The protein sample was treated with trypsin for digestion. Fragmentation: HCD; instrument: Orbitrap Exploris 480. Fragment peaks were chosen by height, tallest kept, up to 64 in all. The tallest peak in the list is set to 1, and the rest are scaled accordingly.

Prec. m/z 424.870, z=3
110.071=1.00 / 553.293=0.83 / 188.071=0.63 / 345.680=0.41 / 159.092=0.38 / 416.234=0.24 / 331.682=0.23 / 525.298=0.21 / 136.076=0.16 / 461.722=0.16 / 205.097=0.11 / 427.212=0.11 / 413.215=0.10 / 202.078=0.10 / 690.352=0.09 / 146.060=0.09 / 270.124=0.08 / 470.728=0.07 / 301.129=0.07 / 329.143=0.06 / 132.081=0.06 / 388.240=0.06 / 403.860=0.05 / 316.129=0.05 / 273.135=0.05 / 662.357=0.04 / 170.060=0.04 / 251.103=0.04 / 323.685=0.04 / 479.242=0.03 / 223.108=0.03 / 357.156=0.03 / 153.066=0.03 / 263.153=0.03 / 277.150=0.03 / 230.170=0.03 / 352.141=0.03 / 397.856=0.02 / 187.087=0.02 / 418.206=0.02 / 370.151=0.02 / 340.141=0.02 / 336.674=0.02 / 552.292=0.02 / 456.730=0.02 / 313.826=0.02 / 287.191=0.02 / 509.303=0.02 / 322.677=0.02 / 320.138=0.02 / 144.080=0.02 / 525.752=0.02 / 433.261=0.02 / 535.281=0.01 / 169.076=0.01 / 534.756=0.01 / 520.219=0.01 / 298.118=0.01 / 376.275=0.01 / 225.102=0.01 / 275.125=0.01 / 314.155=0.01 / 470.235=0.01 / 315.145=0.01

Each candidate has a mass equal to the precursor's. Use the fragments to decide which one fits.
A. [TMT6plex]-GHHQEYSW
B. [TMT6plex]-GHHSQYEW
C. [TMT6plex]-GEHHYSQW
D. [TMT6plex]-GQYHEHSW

Option C, [TMT6plex]-GEHHYSQW. Looking at matched b and y ions, we get 3 for A, 4 for B, 10 for C and 3 for D.

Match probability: 99%
Labelled peaks: 110.071 (immonium H); 553.293 (b3); 345.680 (b4²⁺); 159.092 (immonium W); 416.234 (b2); 525.298 (a3); 136.076 (immonium Y); 461.722 (b6-H2O²⁺); 205.097 (y1); 427.212 (b5²⁺); 690.352 (b4); 470.728 (b6²⁺); 301.129 (int(HY)); 388.240 (a2); 316.129 (y2-NH3); 273.135 (int(HY-CO)); 662.357 (a4); 251.103 (int(YS)); 223.108 (int(YS-CO)); 277.150 (b3²⁺); 230.170 (intact tag); 187.087 (y1-H2O); 418.206 (b5-H2O²⁺); 336.674 (b4-H2O²⁺); 287.191 (b1); 525.752 (b7-H2O²⁺); 535.281 (b3-H2O); 534.756 (b7²⁺); 275.125 (int(HH)); 315.145 (y2-H2O)